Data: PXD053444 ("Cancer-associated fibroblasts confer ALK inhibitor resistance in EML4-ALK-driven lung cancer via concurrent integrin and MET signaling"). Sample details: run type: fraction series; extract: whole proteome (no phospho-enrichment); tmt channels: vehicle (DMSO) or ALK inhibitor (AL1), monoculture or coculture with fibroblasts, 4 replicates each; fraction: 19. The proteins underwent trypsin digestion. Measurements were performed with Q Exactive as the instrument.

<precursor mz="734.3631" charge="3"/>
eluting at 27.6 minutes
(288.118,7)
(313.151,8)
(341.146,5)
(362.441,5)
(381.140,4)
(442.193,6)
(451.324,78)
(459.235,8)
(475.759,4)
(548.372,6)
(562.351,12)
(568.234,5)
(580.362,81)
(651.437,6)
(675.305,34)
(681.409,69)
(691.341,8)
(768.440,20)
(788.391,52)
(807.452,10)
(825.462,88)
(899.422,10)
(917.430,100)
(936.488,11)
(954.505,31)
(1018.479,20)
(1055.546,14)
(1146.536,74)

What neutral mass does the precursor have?
2200.067 Da. Working: subtract the proton mass 1.00728 from the m/z, then multiply by 3.

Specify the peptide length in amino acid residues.
It contains 17 residues.

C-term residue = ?
The residue is lysine (K).

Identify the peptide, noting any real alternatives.
TSNRSEIETQTEGSTEK(tmtpro) (0.99)

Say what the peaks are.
[(288.118, "int. TEG"), (451.324, "y1+"), (459.235, "b4+"), (562.351, "y2-H2O+"), (580.362, "y2+"), (675.305, "b6+"), (681.409, "y3+"), (768.440, "y4+"), (788.391, "b7+"), (807.452, "y5-H2O+"), (825.462, "y5+"), (899.422, "b8-H2O+"), (917.430, "b8+"), (936.488, "y6-H2O+"), (954.505, "y6+"), (1018.479, "b9+"), (1055.546, "y7+"), (1146.536, "b10+")]